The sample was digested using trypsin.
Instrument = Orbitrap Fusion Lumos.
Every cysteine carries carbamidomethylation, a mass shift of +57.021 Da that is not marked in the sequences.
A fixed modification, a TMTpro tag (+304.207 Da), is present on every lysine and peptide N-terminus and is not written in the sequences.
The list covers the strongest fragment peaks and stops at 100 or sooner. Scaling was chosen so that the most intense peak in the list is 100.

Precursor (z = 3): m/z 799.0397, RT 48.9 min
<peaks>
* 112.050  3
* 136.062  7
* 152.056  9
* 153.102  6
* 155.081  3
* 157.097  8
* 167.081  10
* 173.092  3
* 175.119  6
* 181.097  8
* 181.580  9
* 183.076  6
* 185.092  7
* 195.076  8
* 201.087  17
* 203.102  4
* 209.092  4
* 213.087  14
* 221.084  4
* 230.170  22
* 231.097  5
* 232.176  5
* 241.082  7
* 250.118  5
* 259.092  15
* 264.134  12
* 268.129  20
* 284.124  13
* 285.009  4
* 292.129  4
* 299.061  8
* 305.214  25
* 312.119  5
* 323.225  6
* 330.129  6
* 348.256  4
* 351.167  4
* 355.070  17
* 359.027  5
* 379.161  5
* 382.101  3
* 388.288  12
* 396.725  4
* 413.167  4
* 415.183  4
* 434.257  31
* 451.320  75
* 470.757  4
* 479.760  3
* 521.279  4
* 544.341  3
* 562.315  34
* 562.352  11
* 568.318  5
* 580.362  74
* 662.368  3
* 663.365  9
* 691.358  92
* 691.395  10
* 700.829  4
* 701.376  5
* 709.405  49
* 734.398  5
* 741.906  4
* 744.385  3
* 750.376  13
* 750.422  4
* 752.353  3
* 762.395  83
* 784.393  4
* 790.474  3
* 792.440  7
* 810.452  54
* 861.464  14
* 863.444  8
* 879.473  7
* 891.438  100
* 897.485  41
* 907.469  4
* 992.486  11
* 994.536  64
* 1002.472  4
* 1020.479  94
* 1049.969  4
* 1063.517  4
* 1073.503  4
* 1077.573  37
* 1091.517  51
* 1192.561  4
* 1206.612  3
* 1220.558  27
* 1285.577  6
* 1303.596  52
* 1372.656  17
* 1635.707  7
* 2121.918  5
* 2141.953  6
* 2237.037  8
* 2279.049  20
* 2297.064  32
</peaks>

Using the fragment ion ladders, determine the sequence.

For precursor m/z 799.0397 and charge 3+: neutral mass 2394.097 Da.

y ladder, starting at 19.018 for water plus a proton, read from the C-terminus:
y1 451.320: +432.302 = K(+304.21)
y2 580.362: +129.042 = E
y3 709.405: +129.043 = E
y4 810.452: +101.047 = T
y5 897.485: +87.033 = S
y6 994.536: +97.051 = P
Subtract the last y ion from the whole peptide (MH+): 1400.57 = unidentified residues

b ladder as read from the N-terminus, with a proton (1.007) as the base:
b1 434.257: +433.250 = E with the terminal +304.21
b2 562.315: +128.058 = Q
b3 691.358: +129.043 = E
b4 762.395: +71.037 = A
b5 891.438: +129.043 = E
b6 1020.479: +129.041 = E
b7 1091.517: +71.038 = A
b8 1220.558: +129.041 = E

The complement of y 994.536 lies 181.02 from b 1220.558: T(+79.97)

The peptide that matches is EQEAEEAET(+79.97)PSTEEK, with a calculated mass of 2394.097 Da.

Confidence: 99%
Matched peaks: {"157.097": "internal PS-28", "167.081": "internal PS-18", "173.092": "internal EA-28", "183.076": "internal EA-18", "185.092": "internal PS", "201.087": "internal EA", "203.102": "internal TE-28", "213.087": "internal TE-18", "231.097": "internal TE", "241.082": "internal EE-18", "259.092": "internal EE", "305.214": "intact tag", "312.119": "internal EAE-18", "330.129": "internal EAE", "382.101": "internal AET(+79.97)", "396.725": "y4-18^2", "415.183": "internal PSTE", "434.257": "b1", "451.320": "y1", "562.315": "b2", "562.352": "y2-18", "580.362": "y2", "663.365": "a3", "691.358": "b3", "691.395": "y3-18", "709.405": "y3", "734.398": "a4", "744.385": "b4-18", "762.395": "b4", "792.440": "y4-18", "810.452": "y4", "863.444": "a5", "879.473": "y5-18", "891.438": "b5", "897.485": "y5", "992.486": "a6", "994.536": "y6", "1002.472": "b6-18", "1020.479": "b6", "1063.517": "a7", "1073.503": "b7-18", "1077.573": "y7-98", "1091.517": "b7", "1192.561": "a8", "1206.612": "y8-98", "1220.558": "b8", "1303.596": "b9-98"}